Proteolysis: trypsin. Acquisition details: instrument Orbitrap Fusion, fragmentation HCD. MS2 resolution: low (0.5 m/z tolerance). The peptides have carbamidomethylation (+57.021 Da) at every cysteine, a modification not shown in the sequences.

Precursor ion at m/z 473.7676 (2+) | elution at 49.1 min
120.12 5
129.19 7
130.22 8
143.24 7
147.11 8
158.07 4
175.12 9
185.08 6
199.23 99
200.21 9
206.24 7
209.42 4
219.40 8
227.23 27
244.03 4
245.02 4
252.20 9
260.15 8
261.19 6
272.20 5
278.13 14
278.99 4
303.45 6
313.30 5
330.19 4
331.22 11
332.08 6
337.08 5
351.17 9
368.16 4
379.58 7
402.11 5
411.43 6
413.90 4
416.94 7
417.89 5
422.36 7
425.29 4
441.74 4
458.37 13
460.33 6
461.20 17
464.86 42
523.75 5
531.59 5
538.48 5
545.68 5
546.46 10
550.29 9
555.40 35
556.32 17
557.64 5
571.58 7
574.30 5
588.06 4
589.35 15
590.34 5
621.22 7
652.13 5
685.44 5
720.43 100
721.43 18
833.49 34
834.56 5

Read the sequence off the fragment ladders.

The 2+ precursor ion, m/z 473.7676, has neutral mass 945.521 Da.

y ladder, starting at 19.018 for water plus a proton, read from the C-terminus:
y1 147.11: +128.09 = K/Q
y2 260.15: +113.04 = L/I
y3 331.22: +71.07 = A
y4 460.33: +129.11 = E
y5 589.35: +129.02 = E
y6 720.43: +131.08 = M
y7 833.49: +113.06 = L/I
How far from the last y ion to MH+? 113.04 = L/I

Matched peptide: ILMEEALK. Calculated mass: 945.521 Da. Caveat: nothing in these steps tells L from I or K from Q.

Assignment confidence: 0.99
Fragment annotation: 129.19 y_1-H2O | 147.11 y_1 | 199.23 a_2 | 227.23 b_2 | 260.15 y_2 | 313.30 y_3-H2O | 330.19 a_3 | 331.22 y_3 | 460.33 y_4 | 464.86 precursor-H2O++ | 589.35 y_5 | 590.34 y_5 M+1 | 720.43 y_6 | 721.43 y_6 M+1 | 833.49 y_7 | 834.56 y_7 M+1